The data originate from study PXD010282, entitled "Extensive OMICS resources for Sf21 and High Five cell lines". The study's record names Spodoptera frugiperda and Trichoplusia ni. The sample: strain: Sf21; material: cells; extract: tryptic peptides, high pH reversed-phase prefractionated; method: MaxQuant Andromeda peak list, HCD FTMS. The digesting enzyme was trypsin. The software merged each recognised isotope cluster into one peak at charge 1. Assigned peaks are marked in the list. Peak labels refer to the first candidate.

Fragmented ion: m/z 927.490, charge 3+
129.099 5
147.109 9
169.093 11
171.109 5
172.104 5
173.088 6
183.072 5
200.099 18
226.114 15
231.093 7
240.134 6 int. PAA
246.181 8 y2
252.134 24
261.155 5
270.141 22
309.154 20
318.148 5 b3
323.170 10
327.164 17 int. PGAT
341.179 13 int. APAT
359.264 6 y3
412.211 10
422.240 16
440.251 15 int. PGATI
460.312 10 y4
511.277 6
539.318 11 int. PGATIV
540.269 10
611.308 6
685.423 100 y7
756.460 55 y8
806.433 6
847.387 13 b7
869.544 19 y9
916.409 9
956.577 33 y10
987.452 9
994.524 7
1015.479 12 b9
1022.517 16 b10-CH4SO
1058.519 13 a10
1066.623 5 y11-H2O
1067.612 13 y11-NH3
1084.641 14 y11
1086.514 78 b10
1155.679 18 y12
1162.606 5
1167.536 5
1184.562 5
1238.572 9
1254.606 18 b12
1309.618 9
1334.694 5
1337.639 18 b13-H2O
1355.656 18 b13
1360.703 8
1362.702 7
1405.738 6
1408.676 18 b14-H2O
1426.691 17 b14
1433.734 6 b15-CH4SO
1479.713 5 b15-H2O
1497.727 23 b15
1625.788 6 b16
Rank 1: VAM[Oxidation]MQNRPAAPATAAQAQSIAPGATIVK, highly likely, 90%; or VAMM[Oxidation]QNRPAAPATAAQAQSIAPGATIVK, less likely, 5%
Same sequence; the site is what is uncertain.
Theoretical neutral mass: 2779.4473 Da | Backbone bonds with an ion: 17 of 27 | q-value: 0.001 | From protein: Host cell factor 1 (LOC118270951, A0A2H1WX93) | Observed mass: 2779.448 Da | Order not shown by the fragments: V1-M3, M4-R7, P8-A9, P11-A12, P22-A24, V27-K28